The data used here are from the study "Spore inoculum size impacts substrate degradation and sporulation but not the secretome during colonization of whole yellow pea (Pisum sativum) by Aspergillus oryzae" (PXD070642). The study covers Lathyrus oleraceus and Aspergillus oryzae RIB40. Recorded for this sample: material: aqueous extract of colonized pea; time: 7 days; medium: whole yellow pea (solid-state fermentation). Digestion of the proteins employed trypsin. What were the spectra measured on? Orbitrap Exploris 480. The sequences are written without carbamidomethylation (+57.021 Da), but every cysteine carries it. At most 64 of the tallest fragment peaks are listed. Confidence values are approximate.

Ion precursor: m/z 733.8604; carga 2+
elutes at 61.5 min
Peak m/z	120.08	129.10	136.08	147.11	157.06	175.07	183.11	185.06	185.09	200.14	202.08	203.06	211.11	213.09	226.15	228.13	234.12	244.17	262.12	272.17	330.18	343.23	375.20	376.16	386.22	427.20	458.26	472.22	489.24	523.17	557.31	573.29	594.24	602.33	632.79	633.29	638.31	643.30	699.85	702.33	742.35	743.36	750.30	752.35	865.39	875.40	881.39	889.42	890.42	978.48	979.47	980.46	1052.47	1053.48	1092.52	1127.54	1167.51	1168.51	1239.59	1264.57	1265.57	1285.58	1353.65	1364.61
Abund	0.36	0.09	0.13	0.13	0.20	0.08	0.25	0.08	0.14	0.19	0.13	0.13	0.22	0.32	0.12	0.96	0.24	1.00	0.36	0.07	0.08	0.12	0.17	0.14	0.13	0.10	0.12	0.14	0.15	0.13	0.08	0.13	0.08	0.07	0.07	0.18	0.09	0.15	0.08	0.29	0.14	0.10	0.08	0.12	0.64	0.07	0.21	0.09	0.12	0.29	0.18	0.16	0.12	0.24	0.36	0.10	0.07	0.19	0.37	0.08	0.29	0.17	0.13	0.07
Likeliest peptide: INFNLYEDDVPK
Confidence: almost certain, 99%
Lower-ranked matches: none close
PTMs: none
Theoretical neutral mass: 1465.7089 Da
Precursor error: -1.8 ppm
Bond coverage: 10 of 11
From protein: Peptidyl-prolyl cis-trans isomerase (AO090120000215, Q2U6J1)
Annotated peaks: {"120.08": "Imm-F", "129.10": "y(1)-H2O", "136.08": "Imm-Y", "147.11": "y(1)", "200.14": "a(2)", "211.11": "b(2)-NH3", "226.15": "y(2)-H2O", "228.13": "b(2)", "234.12": "int. NF-CO", "244.17": "y(2)", "262.12": "int. NF", "343.23": "y(3)", "375.20": "b(3)", "458.26": "y(4)", "472.22": "b(4)-NH3", "489.24": "b(4)", "523.17": "int. YEDD", "573.29": "y(5)", "602.33": "b(5)", "702.33": "y(6)", "865.39": "y(7)", "978.48": "y(8)", "1092.52": "y(9)", "1239.59": "y(10)"}